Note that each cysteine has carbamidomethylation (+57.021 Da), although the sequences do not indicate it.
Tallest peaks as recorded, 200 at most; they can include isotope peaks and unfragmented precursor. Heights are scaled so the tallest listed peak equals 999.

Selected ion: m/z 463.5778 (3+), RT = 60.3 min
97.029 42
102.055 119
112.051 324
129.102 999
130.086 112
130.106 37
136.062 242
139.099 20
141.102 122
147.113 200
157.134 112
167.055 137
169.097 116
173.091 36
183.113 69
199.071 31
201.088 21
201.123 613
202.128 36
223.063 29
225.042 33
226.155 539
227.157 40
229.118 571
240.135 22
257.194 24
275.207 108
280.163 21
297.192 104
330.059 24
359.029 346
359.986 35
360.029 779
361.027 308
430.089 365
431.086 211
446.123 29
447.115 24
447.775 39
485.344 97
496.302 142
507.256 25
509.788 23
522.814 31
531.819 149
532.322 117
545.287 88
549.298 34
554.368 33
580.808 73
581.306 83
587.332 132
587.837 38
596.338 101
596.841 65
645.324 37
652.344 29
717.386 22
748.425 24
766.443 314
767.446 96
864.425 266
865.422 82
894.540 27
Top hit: VEAPKPDS[Phospho]PIKK
How sure: near certain
Modified residues: phosphorylation on S8 | Molecular formula: C59H102N15O21P | Calculated mass: 1387.7112 Da | Precursor error: +0.2 ppm | Intensity explained: 52% | Backbone bonds with an ion: 8 of 11 | Source protein: Protein lin-25 (lin-25, Q10573) | Residues: 686-697 | Precursor neutral mass: 1387.712 Da | Order not fixed by the main ion series: P4-K5, P6-D7, P9-I10
Peak identities: 102.06: imm E | 129.10: y1-H2O | 130.09: y1-NH3 | 130.11: y1-H2O 13C | 147.11: y1 | 201.12: a2 | 202.13: a2 13C | 229.12: b2 | 275.21: y2 | 297.19: internal APK | 447.78: y8-H3PO4^2 | 485.34: y4 | 496.30: y9-H3PO4^2 | 531.82: y10-H3PO4^2 | 532.32: y10-H3PO4^2 13C | 545.29: y9^2 | 554.37: y5-H3PO4 | 580.81: y10^2 | 581.31: y10^2 13C | 596.34: y11-H3PO4^2 | 596.84: y11-H3PO4^2 13C | 645.32: y11^2 | 652.34: y5 | 766.44: y7-H3PO4 | 767.45: y7-H3PO4 13C | 864.43: y7 | 865.42: y7 13C | 894.54: y8-H3PO4

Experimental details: The material is from Caenorhabditis elegans. Recorded for this sample: material: whole animals, neuronal proteins labelled by TurboID; genotype: pkc-1(nj3) loss of function; pan-neuronal TurboID; time: young adult; extract: streptavidin-enriched proteins, phosphopeptides. Protease used: trypsin. Note that the data were acquired on Q Exactive HF with HCD fragmentation.